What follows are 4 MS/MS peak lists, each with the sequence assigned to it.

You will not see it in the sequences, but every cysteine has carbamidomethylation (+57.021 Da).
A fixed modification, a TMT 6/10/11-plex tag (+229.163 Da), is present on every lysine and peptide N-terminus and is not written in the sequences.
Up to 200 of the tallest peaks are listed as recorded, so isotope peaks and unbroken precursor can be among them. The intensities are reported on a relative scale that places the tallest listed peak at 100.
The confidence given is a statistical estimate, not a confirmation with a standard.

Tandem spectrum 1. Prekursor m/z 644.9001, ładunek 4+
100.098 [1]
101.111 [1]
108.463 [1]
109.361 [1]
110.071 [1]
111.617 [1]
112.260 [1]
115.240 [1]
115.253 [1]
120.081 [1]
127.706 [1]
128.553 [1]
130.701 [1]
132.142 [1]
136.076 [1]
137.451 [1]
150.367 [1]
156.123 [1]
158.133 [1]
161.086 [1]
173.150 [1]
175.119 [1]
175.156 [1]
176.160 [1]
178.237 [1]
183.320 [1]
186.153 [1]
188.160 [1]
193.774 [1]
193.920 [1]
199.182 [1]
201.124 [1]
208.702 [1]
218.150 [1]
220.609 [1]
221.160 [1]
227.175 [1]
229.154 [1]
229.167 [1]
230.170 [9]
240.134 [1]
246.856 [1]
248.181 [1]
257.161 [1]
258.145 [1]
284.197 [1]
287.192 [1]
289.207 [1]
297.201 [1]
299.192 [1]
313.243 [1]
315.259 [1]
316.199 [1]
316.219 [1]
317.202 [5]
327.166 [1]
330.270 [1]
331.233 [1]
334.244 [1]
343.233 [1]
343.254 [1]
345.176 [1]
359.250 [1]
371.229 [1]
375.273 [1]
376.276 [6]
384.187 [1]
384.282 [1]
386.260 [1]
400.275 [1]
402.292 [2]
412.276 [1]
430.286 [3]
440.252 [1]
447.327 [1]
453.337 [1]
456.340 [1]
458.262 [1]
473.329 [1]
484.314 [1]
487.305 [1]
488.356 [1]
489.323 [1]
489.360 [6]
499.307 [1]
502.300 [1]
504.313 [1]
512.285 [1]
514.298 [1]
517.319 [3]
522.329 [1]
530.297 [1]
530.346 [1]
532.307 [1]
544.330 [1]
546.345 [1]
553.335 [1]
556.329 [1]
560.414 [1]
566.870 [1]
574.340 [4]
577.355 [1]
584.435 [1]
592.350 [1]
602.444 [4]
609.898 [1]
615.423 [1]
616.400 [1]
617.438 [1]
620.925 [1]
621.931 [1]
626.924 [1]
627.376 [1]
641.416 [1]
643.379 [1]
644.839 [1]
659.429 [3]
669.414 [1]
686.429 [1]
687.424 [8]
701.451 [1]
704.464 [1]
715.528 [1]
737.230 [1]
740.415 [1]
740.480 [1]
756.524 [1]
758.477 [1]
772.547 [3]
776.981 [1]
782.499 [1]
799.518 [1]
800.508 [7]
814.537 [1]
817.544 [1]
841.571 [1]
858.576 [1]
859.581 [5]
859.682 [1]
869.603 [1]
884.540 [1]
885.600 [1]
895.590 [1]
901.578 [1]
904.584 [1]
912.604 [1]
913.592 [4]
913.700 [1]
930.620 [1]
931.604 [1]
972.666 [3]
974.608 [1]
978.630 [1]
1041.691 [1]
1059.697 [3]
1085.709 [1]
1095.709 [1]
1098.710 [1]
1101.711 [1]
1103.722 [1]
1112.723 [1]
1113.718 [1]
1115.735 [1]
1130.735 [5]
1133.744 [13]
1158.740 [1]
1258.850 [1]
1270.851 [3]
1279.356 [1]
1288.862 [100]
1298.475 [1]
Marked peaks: intact tag at 230.170; a_1 at 315.259; b_1 at 343.254; y_1-NH3 at 359.250; y_1 at 376.276; y_2 at 489.360; y_3-H2O at 584.435; y_3 at 602.444; y_4 at 715.528; y_5 at 772.547; y_6-H2O at 841.571; y_6 at 859.581; y_7 at 972.666; y_8-H2O at 1041.691; y_8 at 1059.697
Potential peptides:
* LKSEDEPTRSLSGLILK selected as M+3 - 90%
PTMs: only the fixed ones; Elemental formula: C106[13C]12H204N25[15N]3O34; Share of listed intensity explained: 19%; Residues whose order the peaks leave open: K2-R9

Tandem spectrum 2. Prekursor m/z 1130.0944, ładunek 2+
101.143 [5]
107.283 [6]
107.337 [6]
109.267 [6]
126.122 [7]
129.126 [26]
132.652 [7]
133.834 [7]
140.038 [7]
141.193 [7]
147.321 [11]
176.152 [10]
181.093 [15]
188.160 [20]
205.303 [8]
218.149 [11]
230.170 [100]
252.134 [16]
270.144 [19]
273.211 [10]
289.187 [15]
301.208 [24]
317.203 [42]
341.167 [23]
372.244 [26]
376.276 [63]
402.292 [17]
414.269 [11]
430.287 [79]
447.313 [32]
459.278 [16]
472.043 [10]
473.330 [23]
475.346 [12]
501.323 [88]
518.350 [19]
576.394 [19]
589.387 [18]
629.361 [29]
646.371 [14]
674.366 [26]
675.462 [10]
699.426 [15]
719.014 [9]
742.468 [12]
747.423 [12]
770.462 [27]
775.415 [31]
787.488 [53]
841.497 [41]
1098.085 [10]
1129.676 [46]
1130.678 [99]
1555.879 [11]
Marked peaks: tag reporter at 126.122; tag reporter at 129.126; intact tag at 230.170; a_1 at 273.211; b_1 at 301.208; b_2 at 372.244; y_1 at 376.276; b_3 at 459.278; y_2 at 475.346; y_3 at 576.394; a_5 at 646.371; b_5 at 674.366; y_4 at 675.462; a_6 at 747.423; b_6 at 775.415
Potential peptides:
* AASSQTPTM[Oxidation]CTTTVTVK selected as M+1 - 95%
PTMs: oxidation on M9; Elemental formula: C88[13C]8H166N22[15N]2O33S2; Share of listed intensity explained: 31%; Protein: Desmocollin-1 (DSC1, Q08554); Residues whose order the peaks leave open: S4-Q5, P7-T13

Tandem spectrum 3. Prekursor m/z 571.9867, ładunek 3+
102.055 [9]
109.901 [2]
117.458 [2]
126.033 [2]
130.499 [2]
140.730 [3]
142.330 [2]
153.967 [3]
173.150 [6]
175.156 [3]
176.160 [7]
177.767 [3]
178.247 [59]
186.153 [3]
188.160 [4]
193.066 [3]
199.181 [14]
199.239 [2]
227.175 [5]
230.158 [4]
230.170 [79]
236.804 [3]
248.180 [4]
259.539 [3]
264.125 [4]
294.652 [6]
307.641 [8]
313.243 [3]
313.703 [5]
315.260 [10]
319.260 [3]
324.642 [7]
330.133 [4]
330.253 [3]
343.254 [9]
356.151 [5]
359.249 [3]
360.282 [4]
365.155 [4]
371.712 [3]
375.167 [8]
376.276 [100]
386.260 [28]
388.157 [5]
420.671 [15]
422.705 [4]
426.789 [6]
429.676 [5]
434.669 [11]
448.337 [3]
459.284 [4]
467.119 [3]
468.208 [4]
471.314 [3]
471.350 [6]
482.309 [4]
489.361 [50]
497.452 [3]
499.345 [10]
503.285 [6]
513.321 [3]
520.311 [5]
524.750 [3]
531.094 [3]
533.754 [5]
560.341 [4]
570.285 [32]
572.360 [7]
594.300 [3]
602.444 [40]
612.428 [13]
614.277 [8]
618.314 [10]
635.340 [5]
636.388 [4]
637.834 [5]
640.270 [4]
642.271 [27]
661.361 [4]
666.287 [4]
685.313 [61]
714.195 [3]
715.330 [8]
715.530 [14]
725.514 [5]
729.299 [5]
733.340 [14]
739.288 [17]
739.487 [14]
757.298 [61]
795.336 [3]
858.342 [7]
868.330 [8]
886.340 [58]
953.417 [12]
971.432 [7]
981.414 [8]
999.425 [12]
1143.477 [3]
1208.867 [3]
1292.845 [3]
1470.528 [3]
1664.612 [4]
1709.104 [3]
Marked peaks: immonium E at 102.055; intact tag at 230.170; a_1 at 315.260; b_1 at 343.254; y_1-NH3 at 359.249; y_1 at 376.276; y_2-H2O at 471.350; y_2 at 489.361; b_2 at 503.285; y_3 at 602.444; a_3 at 614.277; b_3 at 642.271; y_4 at 715.530; a_4 at 729.299; b_4-H2O at 739.288; b_4 at 757.298; a_5 at 858.342; b_5-H2O at 868.330; b_5 at 886.340; a_6 at 971.432; b_6-H2O at 981.414; b_6 at 999.425
Potential peptides:
* ICDDELILIK with an aluminium ion in place of three protons (+23.958 Da) (unlocalised) - 90%
Protein: T-complex protein 1 subunit alpha (TCP1, P17987)

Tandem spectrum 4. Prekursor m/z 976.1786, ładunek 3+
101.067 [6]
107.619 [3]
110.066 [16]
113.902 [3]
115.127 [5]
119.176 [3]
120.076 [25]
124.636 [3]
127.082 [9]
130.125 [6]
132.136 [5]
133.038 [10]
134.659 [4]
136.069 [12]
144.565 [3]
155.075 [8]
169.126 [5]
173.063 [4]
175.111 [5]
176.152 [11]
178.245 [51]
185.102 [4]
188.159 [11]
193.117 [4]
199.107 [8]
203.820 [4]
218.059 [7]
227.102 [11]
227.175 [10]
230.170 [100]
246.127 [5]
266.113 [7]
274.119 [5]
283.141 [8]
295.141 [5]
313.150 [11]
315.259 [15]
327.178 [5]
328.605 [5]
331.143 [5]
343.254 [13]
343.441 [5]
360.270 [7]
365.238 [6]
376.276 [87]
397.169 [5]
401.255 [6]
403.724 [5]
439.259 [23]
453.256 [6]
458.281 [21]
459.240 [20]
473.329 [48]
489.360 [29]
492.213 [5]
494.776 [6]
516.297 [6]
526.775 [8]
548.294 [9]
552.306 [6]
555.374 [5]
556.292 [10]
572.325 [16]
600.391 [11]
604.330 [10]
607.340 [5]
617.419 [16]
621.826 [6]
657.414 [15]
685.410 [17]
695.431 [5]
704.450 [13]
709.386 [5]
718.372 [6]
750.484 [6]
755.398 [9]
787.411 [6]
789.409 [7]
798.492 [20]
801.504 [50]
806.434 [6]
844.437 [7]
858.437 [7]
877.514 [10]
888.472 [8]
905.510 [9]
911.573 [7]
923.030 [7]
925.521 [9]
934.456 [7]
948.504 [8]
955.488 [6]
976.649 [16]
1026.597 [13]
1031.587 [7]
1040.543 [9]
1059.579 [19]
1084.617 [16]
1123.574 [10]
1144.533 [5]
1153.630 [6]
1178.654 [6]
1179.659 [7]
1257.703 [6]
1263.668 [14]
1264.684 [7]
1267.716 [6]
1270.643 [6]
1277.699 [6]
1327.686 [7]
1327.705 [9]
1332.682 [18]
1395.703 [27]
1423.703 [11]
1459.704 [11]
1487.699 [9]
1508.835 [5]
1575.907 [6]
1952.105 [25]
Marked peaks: intact tag at 230.170; int PSQ-H2O at 295.141; int PSQ at 313.150; int GCI at 331.143; a_1 at 365.238; y_1 at 376.276; y_5^2 at 401.255; b_5^2 at 403.724; b_6^2 at 453.256; y_2 at 489.360; b_7^2 at 526.775; y_3-NH3 at 600.391; y_9^2 at 607.340; y_3 at 617.419; y_4 at 704.450; b_4-NH3 at 718.372; b_5-NH3 at 789.409; y_5 at 801.504; b_5 at 806.434; a_6 at 877.514; b_6-NH3 at 888.472; b_6 at 905.510; b_8-CH4SO at 1059.579; y_8 at 1084.617; b_8 at 1123.574; b_10-CH4SO at 1263.668; b_9 at 1270.643; b_11-CH4SO at 1423.703; a_11 at 1459.704; b_11 at 1487.699
Potential peptides:
* YRDAAVM[Oxidation]AFGCILEGPEPSQLK - 99%
PTMs: oxidation on M7; Elemental formula: C124[13C]8H210N30[15N]2O38S2; Share of listed intensity explained: 37%; Protein: Importin subunit beta-1 (KPNB1, Q14974); Residues whose order the peaks leave open: Y1-A5, G10-C11, G15-E17

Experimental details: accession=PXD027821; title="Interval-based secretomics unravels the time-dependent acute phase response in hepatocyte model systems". The biological material was derived from Homo sapiens. The protein sample was treated with trypsin for digestion. The peptides were measured on Q Exactive.